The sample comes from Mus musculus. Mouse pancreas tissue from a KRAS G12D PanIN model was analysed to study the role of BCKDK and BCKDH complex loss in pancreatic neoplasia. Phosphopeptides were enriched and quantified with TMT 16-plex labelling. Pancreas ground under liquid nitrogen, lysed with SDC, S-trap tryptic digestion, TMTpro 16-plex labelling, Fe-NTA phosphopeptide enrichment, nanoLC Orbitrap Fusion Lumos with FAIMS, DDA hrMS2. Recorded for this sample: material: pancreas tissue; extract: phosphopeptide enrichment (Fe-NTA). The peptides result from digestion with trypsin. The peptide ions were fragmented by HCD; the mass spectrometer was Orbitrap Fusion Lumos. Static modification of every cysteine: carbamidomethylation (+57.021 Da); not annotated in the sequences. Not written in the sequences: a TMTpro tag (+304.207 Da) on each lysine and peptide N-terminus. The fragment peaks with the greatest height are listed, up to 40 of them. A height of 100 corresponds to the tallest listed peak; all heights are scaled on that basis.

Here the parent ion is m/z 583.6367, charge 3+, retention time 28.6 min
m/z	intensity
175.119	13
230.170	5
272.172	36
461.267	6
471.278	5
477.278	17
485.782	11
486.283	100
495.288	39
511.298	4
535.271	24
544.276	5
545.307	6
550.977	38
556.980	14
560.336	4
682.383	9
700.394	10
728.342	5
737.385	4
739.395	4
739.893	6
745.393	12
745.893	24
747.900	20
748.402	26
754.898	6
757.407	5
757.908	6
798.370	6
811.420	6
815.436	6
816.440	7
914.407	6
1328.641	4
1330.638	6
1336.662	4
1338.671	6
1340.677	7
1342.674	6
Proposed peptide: KGEGAS[+79.9663]NQNR (confidence 90%)
Molecular formula: C56[13C]14H120N19[15N]4O26P
Calculated mass: 1747.8864 Da
Matched intensity: 12%
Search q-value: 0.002
Precursor neutral mass: 1747.888 Da
Residues the ladder does not order: K1-N9
Peak identities: {"y1": 175.119, "y7-H3PO4": 728.342, "y9-H3PO4": 914.407, "parent-H3PO4 3+": 550.977}